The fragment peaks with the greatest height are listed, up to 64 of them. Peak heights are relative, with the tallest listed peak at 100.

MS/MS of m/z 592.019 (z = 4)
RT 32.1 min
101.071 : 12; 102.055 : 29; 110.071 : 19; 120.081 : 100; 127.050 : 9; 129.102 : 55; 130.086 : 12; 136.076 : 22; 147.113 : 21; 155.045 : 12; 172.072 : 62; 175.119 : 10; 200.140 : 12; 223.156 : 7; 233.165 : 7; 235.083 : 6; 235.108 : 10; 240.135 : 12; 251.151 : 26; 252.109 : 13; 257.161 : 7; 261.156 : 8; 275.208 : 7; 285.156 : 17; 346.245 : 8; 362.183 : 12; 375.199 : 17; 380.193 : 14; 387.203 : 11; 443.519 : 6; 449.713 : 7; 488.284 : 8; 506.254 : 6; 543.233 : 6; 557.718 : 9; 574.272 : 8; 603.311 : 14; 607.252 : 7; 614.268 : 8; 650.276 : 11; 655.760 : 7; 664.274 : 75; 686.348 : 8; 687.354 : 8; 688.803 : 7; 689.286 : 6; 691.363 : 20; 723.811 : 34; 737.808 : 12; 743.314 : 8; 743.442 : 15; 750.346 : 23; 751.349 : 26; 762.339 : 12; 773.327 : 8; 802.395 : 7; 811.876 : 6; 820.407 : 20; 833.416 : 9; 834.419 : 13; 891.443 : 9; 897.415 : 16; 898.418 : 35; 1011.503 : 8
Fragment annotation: none made
Candidate sequences: unidentified
Observed mass: 2364.047 Da

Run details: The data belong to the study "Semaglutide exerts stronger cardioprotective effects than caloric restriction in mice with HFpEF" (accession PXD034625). The sample was taken from Mus musculus. Aged female mice were fed a high-fat diet with angiotensin II infusion to model HFpEF, then treated with semaglutide, vehicle or pair feeding, and compared with chow controls. Left ventricle and plasma proteomes were measured. Sample details: material: blood plasma. enzyme=trypsin. Precursors were fragmented using HCD.